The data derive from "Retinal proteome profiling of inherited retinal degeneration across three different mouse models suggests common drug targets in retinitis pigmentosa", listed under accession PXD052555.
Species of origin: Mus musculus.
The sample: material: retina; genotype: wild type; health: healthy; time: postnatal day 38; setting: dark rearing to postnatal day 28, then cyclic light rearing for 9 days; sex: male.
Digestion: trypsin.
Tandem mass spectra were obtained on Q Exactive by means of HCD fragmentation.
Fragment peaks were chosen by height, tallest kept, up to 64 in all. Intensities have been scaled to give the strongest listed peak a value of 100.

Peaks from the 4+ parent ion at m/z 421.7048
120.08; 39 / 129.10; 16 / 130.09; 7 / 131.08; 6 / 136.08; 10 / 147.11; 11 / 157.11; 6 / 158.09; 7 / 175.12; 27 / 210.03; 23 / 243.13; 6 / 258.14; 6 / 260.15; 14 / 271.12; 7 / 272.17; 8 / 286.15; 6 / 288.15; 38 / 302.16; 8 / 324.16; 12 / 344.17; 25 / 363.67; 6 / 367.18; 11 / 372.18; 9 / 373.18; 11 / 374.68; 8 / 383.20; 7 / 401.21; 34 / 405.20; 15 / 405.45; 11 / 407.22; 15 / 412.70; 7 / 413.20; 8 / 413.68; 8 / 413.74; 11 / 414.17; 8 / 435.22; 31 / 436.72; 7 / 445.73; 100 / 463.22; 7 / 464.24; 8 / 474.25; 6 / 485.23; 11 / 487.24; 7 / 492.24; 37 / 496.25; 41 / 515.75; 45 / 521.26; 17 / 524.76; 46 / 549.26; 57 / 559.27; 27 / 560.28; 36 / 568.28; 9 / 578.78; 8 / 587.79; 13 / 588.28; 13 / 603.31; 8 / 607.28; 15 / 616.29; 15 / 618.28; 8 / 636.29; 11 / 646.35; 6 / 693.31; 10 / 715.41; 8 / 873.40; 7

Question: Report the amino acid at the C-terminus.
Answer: Residue: arginine (R).

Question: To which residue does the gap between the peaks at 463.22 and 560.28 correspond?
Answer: Delta = 97.06; match: proline (P) (residue mass 97.05).

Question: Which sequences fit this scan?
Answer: RMFGGSGTSSRPSSNR (confident)

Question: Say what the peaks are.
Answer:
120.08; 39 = imm F / 129.10; 16 = none / 130.09; 7 = none / 131.08; 6 = none / 136.08; 10 = none / 147.11; 11 = none / 157.11; 6 = y1-H2O+ / 158.09; 7 = y1-NH3+ / 175.12; 27 = y1+ / 210.03; 23 = none / 243.13; 6 = none / 258.14; 6 = none / 260.15; 14 = a2+ / 271.12; 7 = b2-NH3+ / 272.17; 8 = none / 286.15; 6 = none / 288.15; 38 = b2+ / 302.16; 8 = none / 324.16; 12 = none / 344.17; 25 = none / 363.67; 6 = none / 367.18; 11 = none / 372.18; 9 = none / 373.18; 11 = none / 374.68; 8 = none / 383.20; 7 = none / 401.21; 34 = none / 405.20; 15 = none / 405.45; 11 = none / 407.22; 15 = a3+ / 412.70; 7 = none / 413.20; 8 = none / 413.68; 8 = none / 413.74; 11 = none / 414.17; 8 = none / 435.22; 31 = b3+ / 436.72; 7 = y8-H2O++ / 445.73; 100 = y8++ / 463.22; 7 = y4+ / 464.24; 8 = a4+ / 474.25; 6 = none / 485.23; 11 = none / 487.24; 7 = y9-H2O++ / 492.24; 37 = b4+ / 496.25; 41 = y9++ / 515.75; 45 = y10-H2O++ / 521.26; 17 = a5+ / 524.76; 46 = y10++ / 549.26; 57 = b5+ / 559.27; 27 = y11-H2O++ / 560.28; 36 = y5+ / 568.28; 9 = y11++ / 578.78; 8 = none / 587.79; 13 = y12-H2O++ / 588.28; 13 = none / 603.31; 8 = none / 607.28; 15 = none / 616.29; 15 = y13-H2O++ / 618.28; 8 = b6-H2O+ / 636.29; 11 = b6+ / 646.35; 6 = none / 693.31; 10 = b7+ / 715.41; 8 = none / 873.40; 7 = none

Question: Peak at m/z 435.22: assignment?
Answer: Peak at m/z 435.22, assigned b3+: the first 3 residues (RMF), charge 1+.